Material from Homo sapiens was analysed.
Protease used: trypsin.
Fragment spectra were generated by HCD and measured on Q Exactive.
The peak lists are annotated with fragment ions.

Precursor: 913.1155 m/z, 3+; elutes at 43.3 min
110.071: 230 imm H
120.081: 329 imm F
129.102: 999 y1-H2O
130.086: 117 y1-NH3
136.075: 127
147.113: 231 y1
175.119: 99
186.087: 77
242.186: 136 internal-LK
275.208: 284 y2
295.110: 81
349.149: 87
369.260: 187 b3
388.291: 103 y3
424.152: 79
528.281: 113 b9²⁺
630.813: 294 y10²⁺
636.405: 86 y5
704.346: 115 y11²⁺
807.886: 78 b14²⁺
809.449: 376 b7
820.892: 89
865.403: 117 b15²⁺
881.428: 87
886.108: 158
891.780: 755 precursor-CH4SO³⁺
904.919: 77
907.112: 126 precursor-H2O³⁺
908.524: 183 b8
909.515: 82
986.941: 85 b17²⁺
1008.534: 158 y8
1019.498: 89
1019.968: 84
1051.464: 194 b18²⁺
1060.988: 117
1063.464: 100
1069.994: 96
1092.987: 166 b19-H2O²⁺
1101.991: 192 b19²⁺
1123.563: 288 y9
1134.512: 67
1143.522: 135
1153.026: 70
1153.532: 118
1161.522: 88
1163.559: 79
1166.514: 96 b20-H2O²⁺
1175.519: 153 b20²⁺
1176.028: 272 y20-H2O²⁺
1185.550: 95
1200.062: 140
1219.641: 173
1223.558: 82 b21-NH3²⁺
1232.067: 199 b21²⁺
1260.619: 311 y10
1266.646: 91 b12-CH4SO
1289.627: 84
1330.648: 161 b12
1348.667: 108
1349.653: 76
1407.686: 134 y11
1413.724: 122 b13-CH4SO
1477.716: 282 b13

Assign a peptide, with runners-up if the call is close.
  LVRPEVDVM[Oxidation]CTAFHDNEETFLKK, 0.99

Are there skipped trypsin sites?
1 (after K22).

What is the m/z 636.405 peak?
Ion: y5. m/z: 636.405. Corresponds to the last 5 residues (TFLKK), charge 1+.